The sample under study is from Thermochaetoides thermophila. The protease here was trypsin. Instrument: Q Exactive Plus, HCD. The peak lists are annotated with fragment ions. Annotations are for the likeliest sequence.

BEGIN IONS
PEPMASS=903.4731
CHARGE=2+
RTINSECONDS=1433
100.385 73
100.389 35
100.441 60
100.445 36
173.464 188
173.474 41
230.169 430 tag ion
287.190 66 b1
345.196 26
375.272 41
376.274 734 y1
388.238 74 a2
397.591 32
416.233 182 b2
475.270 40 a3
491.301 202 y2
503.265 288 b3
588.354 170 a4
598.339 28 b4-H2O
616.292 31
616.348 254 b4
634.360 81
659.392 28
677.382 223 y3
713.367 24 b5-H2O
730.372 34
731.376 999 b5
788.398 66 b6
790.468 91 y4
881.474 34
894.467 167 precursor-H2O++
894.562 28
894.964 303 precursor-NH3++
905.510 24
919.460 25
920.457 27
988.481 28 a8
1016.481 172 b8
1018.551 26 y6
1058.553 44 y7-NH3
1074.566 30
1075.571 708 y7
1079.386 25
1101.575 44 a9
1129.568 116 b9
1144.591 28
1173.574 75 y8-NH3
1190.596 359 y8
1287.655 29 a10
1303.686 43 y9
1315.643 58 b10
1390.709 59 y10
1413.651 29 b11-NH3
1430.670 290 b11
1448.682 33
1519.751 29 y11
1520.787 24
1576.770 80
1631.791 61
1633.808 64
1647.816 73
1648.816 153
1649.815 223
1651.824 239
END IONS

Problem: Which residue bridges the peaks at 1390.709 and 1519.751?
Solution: A difference of 129.042 is observed; it matches glutamate (E), residue mass 129.043.

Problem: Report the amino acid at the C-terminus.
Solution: Residue: lysine (K).

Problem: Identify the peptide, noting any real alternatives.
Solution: (tmt)-GESIN(deam)GNNLWDK(tmt) (prob. 0.99)

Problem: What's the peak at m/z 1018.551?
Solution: You are looking at y6 at m/z 1018.551, which corresponds to the last 6 residues (NNLWDK), charge 1+.

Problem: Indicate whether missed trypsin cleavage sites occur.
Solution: No.

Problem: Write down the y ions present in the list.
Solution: y1, y2, y3, y4, y6, y7, y8, y9, y10 and y11.

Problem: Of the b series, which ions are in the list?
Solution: b1, b2, b3, b4, b5, b6, b8, b9, b10 and b11.